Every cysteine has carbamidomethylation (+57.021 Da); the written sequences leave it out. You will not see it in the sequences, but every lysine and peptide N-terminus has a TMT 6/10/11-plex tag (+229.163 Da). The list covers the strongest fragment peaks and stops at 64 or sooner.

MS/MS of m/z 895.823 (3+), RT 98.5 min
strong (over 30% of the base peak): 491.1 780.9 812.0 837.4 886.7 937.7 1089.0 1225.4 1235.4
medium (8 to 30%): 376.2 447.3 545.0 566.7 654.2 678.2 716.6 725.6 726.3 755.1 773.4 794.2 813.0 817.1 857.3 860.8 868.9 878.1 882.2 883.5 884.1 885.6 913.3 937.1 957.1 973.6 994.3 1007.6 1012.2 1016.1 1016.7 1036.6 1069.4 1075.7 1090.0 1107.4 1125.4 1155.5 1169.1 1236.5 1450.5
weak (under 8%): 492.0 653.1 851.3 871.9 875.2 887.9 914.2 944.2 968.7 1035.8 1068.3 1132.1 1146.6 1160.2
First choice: AAVLCLSYQPDILVTGTYDK (prob. 0.99)
Calculated mass: 2684.4501 Da | Explained intensity: 57% | Cleavages seen: 11 of 19 | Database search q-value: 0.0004 | Taxon: Mus musculus | Observed mass: 2684.447 Da | Order not fixed by the main ion series: A1-L6, Y8-Q9, P10-I12
Fragment annotation: [(376.2, "y1"), (491.1, "y2"), (492.0, "y2 isotope"), (654.2, "y3"), (725.6, "y11^2+"), (755.1, "y4"), (780.9, "b12^2+"), (794.2, "y5-18"), (837.4, "b13^2+"), (857.3, "b6"), (871.9, "y13^2+"), (886.7, "b14^2+"), (913.3, "y6"), (914.2, "y6 isotope"), (937.7, "b15^2+"), (957.1, "b16-18^2+"), (994.3, "y7-18"), (1007.6, "b17-18^2+"), (1016.7, "b17^2+"), (1089.0, "b18-18^2+"), (1107.4, "b8 or y8-18"), (1125.4, "y8"), (1146.6, "b19-18^2+"), (1155.5, "b19^2+"), (1235.4, "b9"), (1236.5, "b9 isotope"), (1450.5, "y11")]

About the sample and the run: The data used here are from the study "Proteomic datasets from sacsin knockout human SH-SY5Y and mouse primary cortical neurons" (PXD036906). The sample is from Mus musculus. The study asks how loss of sacsin, the protein mutated in the inherited cerebellar ataxia ARSACS, causes cellular deficits. Sacsin knockout and wild type human SH-SY5Y cells and mouse primary cortical neurons were profiled by proteome, phosphoproteome, kinome and surfaceome analyses. The single run here is a TMT-multiplexed primary neuron proteome search result that combines both genotypes. Peptides were produced with trypsin as the protease. The fragmentation method was CID. Fragment tolerance: 0.5 m/z.